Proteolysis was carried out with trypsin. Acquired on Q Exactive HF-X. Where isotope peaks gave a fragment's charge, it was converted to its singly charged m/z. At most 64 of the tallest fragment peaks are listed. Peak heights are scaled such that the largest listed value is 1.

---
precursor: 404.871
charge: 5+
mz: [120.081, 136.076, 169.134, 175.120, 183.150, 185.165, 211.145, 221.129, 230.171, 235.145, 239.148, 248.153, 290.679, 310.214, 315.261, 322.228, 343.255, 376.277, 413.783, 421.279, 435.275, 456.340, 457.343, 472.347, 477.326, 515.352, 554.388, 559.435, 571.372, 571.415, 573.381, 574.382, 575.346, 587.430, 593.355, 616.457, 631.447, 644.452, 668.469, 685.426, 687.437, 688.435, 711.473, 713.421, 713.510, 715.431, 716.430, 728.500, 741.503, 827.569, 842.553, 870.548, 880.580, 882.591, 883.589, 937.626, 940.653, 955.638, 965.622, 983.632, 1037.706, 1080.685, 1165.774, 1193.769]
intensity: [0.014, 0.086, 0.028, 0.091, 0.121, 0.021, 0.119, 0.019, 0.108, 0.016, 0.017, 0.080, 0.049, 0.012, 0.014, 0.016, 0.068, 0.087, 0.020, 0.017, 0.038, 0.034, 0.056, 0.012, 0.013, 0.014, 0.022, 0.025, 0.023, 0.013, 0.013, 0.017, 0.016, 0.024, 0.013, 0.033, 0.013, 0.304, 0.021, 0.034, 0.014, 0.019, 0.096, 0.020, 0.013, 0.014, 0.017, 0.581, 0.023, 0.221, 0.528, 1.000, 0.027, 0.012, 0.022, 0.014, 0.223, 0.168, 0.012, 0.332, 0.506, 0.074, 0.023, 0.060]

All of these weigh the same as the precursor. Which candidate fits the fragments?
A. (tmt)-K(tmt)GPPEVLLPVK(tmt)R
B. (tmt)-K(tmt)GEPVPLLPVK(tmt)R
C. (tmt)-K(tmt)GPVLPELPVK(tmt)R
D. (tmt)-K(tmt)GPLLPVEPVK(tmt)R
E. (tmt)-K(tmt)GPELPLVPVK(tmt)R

Choice E ((tmt)-K(tmt)GPELPLVPVK(tmt)R).

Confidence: confident
Fragment annotation:
175.120 → y1
183.150 → int. LP-CO
211.145 → int. LP
230.171 → cleaved tag
310.214 → int. PLV
515.352 → y2-NH3
554.388 → int. PVK(tmt)
559.435 → a1
587.430 → b1
616.457 → a2
631.447 → y3
644.452 → b2
711.473 → y4-NH3
713.510 → a3
728.500 → y4
741.503 → b3
827.569 → y5
842.553 → a4
870.548 → b4
940.653 → y6
955.638 → a5
965.622 → b5-H2O
983.632 → b5
1037.706 → y7
1080.685 → b6
1165.774 → a7
1193.769 → b7